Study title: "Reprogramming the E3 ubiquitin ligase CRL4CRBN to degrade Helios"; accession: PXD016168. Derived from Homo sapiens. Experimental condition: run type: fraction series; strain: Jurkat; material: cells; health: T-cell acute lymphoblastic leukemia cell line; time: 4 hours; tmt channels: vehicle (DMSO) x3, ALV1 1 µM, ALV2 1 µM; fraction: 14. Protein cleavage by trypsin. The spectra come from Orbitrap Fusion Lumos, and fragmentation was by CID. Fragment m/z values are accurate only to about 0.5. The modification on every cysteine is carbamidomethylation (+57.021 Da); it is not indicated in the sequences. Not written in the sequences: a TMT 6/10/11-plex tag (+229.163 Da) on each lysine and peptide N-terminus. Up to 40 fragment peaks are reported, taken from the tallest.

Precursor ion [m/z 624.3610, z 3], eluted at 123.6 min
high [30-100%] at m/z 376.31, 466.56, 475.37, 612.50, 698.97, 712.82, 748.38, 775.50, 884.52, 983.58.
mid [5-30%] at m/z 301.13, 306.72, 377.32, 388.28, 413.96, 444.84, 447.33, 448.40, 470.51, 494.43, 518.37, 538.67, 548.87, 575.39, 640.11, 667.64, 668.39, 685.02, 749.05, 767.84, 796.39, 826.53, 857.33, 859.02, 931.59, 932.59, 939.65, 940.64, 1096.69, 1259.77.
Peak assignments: {"y1": 376.31, "y2": 475.37, "y3": 612.50, "y3(2+)": 306.72, "y4": 775.50, "y4(2+)": 388.28, "y5(2+)": 444.84, "y6(2+)": 494.43, "b6": 884.52, "b7": 983.58, "b8": 1096.69, "b8(2+)": 548.87, "b9": 1259.77, "b10(2+)": 698.97, "b11(2+)": 748.38, "y1 isotope": 377.32}
ID: PALEEDVIYHVK [0.99]
PTMs: only the fixed ones
Molecular formula: C81[13C]8H141N17[15N]2O24
Intensity explained: 63%
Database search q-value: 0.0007
From protein: E3 ubiquitin-protein ligase UHRF1 (UHRF1, Q96T88)
Protein positions: 176-187
Species: Homo sapiens
Order not shown by the fragments: P1-D6